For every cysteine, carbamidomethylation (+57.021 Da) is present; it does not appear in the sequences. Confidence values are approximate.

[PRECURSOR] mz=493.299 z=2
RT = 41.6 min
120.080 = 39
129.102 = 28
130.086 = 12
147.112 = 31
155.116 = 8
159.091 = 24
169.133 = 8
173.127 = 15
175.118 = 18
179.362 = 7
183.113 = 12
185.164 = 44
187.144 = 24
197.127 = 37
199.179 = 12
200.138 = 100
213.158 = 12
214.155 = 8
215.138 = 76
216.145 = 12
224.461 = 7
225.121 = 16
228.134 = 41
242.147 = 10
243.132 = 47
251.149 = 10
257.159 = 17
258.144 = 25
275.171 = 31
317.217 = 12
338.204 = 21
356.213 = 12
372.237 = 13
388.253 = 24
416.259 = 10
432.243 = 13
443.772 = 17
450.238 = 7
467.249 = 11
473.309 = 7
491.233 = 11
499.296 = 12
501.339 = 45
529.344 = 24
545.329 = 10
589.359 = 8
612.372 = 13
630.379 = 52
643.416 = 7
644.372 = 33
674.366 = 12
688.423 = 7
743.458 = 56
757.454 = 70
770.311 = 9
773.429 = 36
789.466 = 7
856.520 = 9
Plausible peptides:
  ELIELLQK (60%)
  ELLEIIQK (35%)
The sequence fits with Ile and with Leu.
Neutral mass: 984.583 Da
What each peak is (best match):
y1 147.112
y2 275.171
y3 388.253
y4 501.339
y5 630.379
y6 743.458
y6²⁺ 372.237
b2 243.132
b3 356.213
y1-H2O 129.102
y1-NH3 130.086
y2-H2O 257.159
y2-NH3 258.144
y5-H2O 612.372
b2-H2O 225.121
b3-H2O 338.204
b4-H2O 467.249
a2 215.138

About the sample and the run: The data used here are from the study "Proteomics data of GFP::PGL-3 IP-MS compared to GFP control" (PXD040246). The sample comes from Caenorhabditis elegans. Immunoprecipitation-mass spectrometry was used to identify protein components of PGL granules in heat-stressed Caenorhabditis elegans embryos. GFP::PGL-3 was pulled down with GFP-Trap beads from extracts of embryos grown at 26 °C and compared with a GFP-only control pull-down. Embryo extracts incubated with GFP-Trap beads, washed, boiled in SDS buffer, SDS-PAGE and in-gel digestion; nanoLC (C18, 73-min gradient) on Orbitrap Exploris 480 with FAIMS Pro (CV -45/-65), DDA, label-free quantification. Conditions of this sample: material: embryos; treatment: heat stress (26 °C); extract: GFP-Trap immunoprecipitation. Cleaved with trypsin. Fragmentation by HCD; spectra measured on Orbitrap Exploris 480.